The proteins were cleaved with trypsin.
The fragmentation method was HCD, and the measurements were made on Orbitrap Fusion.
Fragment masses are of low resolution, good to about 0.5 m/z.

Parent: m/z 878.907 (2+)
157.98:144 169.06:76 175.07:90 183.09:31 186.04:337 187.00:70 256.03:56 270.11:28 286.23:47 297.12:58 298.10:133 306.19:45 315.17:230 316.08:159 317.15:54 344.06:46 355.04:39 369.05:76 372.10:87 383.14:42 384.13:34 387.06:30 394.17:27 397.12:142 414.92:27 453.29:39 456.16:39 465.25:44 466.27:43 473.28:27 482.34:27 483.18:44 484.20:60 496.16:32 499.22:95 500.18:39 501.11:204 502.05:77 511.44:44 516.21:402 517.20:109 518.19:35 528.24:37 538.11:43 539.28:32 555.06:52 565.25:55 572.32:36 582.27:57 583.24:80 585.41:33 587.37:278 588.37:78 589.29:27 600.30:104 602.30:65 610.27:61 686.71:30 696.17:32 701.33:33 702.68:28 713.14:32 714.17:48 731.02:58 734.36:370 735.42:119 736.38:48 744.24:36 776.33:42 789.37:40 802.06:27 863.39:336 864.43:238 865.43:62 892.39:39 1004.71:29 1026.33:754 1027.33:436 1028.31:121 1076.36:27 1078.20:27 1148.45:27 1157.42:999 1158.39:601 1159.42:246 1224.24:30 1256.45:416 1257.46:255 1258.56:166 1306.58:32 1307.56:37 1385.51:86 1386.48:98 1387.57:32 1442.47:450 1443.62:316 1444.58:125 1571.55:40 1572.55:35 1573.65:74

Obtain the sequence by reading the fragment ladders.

The 2+ precursor ion, m/z 878.907, has neutral mass 1755.799 Da.

From the C-terminus, the y series, with water plus one proton (19.018) as its origin:
y1 175.07: +156.05 = R
y2 306.19: +131.12 = M
y4 516.21: +210.02 = perhaps L/I + P (order unknown)
y5 587.37: +71.16 = A
y6 734.36: +146.99 = F
y7 863.39: +129.03 = E
y8 1026.33: +162.94 = Y
y9 1157.42: +131.09 = M
y10 1256.45: +99.03 = V
y11 1385.51: +129.06 = E
y12 1442.47: +56.96 = G
y13 1571.55: +129.08 = E
From the last y ion to the intact peptide (MH+): 185.26 = perhaps A + N, or G + K/Q (order unknown)

b ions read from the N-terminal end; the starting point is a proton (1.007):
b2 186.04: +185.03 = perhaps A + N, or G + K/Q (order unknown)
b3 315.17: +129.13 = E
b4 372.10: +56.93 = G
b5 501.11: +129.01 = E
b6 600.30: +99.19 = V

The steps fix <gap 185.03>EGEVMYEFA<gap 210.02>MR, where a mass stands for residues that they leave open.

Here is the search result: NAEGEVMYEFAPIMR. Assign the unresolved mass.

Gap 185.03 -> NA (185.080)
Gap 210.02 -> PI (210.137)
Total: 1755.796 Da calculated, 1755.799 Da from the precursor.

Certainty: almost certain
Peak assignments:
- a2 or y1-17, 157.98
- b2-17, 169.06
- y1, 175.07
- b2, 186.04
- b3-18, 297.12
- b3-17, 298.10
- y2, 306.19
- b3, 315.17
- a4, 344.06
- b4-17, 355.04
- b4, 372.10
- b5-18, 483.18
- b5-17, 484.20
- y4-17, 499.22
- y4-17 M+1, 500.18
- b5, 501.11
- b5 M+1, 502.05
- y4, 516.21
- y4 M+1, 517.20
- a6, 572.32
- b6-18, 582.27
- b6-17, 583.24
- y5, 587.37
- y5 M+1, 588.37
- b6, 600.30
- b7-17, 714.17
- y6, 734.36
- y6 M+1, 735.42
- y7, 863.39
- y7 M+1, 864.43
- y8, 1026.33
- y8 M+1, 1027.33
- y9, 1157.42
- y9 M+1, 1158.39
- y10, 1256.45
- y10 M+1, 1257.46
- y11, 1385.51
- y12, 1442.47
- y12 M+1, 1443.62
- y13, 1571.55
- y13 M+1, 1572.55